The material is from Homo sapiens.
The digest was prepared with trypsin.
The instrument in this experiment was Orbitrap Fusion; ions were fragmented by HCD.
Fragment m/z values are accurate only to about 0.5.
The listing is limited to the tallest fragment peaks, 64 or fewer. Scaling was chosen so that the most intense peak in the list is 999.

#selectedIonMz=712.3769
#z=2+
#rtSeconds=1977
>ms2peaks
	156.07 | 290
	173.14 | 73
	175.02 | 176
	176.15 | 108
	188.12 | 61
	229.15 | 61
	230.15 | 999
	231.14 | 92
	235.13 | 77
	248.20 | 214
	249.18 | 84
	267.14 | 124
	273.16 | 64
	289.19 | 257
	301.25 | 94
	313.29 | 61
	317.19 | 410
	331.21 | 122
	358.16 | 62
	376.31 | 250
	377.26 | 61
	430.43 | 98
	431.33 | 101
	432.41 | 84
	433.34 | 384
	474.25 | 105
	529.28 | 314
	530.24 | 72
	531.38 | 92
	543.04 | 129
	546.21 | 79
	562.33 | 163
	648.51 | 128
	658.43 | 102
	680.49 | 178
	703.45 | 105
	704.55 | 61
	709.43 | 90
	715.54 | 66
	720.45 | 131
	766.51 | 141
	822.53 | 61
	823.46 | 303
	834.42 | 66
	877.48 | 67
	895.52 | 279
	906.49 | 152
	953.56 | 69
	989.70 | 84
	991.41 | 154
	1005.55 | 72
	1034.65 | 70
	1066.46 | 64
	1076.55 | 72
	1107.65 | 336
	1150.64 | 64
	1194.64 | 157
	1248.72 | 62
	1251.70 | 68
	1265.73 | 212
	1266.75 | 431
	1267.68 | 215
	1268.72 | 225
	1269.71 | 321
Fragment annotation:
289.19	a1
317.19	b1
376.31	y1
377.26	y1 13C
433.34	y2
529.28	b3
530.24	b3 13C
562.33	y3
658.43	b4
703.45	prec-H2O^2
709.43	y4
715.54	b5
766.51	y5
834.42	a6
877.48	y6-H2O
895.52	y6
991.41	b7
1107.65	y8
Sequence: (+229.16)-SPDEGFEGK(+229.16)
Est. probability: 99%
Modified residues: a TMT 6/10/11-plex tag on the N-terminus and a TMT 6/10/11-plex tag on K9
Formula: C57[13C]8H100N12[15N]2O21
Calculated mass: 1422.7397 Da
Error: -0.3 ppm
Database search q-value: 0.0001
Neutral mass: 1422.739 Da
Residues whose order the peaks leave open: P2-D3